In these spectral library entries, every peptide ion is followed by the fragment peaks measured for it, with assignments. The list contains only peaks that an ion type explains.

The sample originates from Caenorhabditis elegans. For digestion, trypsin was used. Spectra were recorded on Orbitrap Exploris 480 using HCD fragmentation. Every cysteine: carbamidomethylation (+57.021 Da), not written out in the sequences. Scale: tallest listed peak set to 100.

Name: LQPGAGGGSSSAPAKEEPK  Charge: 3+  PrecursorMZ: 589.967
129.10   7.1 <y1-H2O>
147.11   2.9 <y1>
155.08   8.0 <internal PG>
187.11   8.2 <y3++>
214.15   3.3 <a2>
225.12   17.4 <b2-NH3>
226.12   6.9 <internal QP>
226.15   2.5 <y2-H2O>
242.15   36.2 <b2>
243.11   2.4 <internal GAGG>
244.16   30.5 <y2>
283.14   3.1 <internal QPG>
355.20   2.9 <y3-H2O>
399.72   6.3 <y7++>
502.25   3.5 <y4>
509.58   43.6 <y17+++>
555.28   4.8 <internal PAKEE>
651.32   9.1 <y14++>
686.84   8.7 <y15++>
715.35   17.3 <y16++>
754.87   8.3 <y17-H2O++>
763.87   100.0 <y17++>
798.43   18.4 <y7>
869.47   4.0 <y8>
956.50   4.7 <y9>
1043.53   4.1 <y10>
1187.57   2.4 <y12>
1244.59   2.2 <y13>
1429.69   2.1 <y16>
Reliability: almost certain

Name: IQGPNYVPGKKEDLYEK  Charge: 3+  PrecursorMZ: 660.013
129.10   11.9 <y1-H2O>
147.11   21.0 <y1>
186.09   10.5 <internal QG>
225.12   28.6 <b2-NH3>
242.15   40.7 <b2>
258.14   9.0 <y2-H2O>
276.15   8.1 <y2>
299.17   9.4 <b3>
439.22   9.3 <y3>
552.30   10.9 <y4>
560.62   10.3 <y14+++>
603.82   24.8 <y10++>
604.32   24.9 <y10++ isotope>
796.36   9.4 <y6>
840.43   19.8 <y14++>
859.92   10.8 <y15-H2O++>
868.94   98.9 <y15++>
924.46   25.1 <y7>
1206.63   100.0 <y10>
1305.71   14.1 <y11>
Reliability: almost certain